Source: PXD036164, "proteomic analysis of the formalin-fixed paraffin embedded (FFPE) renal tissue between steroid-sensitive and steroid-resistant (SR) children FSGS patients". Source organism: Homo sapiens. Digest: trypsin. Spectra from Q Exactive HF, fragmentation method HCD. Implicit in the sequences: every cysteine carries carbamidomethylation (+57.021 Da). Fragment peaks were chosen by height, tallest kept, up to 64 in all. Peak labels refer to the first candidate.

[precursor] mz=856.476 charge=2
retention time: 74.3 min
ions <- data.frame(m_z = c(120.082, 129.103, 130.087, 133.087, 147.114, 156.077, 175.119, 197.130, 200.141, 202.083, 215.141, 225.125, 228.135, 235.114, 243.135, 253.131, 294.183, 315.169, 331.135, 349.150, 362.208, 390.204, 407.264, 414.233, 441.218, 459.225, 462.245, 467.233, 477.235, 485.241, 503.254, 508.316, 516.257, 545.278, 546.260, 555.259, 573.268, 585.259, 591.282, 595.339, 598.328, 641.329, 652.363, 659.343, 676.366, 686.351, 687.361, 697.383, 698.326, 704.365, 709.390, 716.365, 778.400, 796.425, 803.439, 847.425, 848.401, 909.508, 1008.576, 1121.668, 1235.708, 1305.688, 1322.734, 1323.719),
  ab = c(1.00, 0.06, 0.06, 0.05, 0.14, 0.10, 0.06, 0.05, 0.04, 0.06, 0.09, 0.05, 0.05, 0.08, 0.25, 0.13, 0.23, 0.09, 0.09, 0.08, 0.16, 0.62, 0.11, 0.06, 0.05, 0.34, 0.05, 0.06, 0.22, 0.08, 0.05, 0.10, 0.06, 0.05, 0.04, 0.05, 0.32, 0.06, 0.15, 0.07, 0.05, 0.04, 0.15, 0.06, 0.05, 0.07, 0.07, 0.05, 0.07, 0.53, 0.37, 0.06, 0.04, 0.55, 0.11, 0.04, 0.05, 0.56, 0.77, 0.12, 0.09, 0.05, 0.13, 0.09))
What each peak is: y1 = 147.114 | y2 = 294.183 | y3 = 407.264 | y4 = 508.316 | y5 = 595.339 | y6 = 652.363 | y7 = 709.390 | y8 = 796.425 | y9 = 909.508 | y10 = 1008.576 | y11 = 1121.668 | y12 = 1235.708 | y13 = 1322.734 | b2 = 243.135 | b3 = 390.204 | b4 = 477.235 | b5 = 591.282 | b6 = 704.365 | b7 = 803.439 | b13 = 1305.688 | y1-H2O = 129.103 | y1-NH3 = 130.087 | y8-H2O = 778.400 | b2-H2O = 225.125 | b4-H2O = 459.225 | b5-H2O = 573.268 | b6-H2O = 686.351 | a2 = 215.141 | a3 = 362.208 | a6 = 676.366 | int(NI-CO) = 200.141 | int(SN) = 202.083 | int(NI) = 228.135 | int(SNI) = 315.169 | int(FSN) = 349.150 | immonium F = 120.082
Peptide candidates:
- [Formyl]-TLFSNIVLSGGSTLFK	0.90
Modified residues: formylation on the N-terminus
Molecular formula: C79H126N18O24
Calculated mass: 1710.9192 Da
Explained intensity: 82%
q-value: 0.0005
Protein match: Alpha-centractin (ACTR1A, P61163)
Residues: 293-308
Species: Homo sapiens
Order not shown by the fragments: T1-L2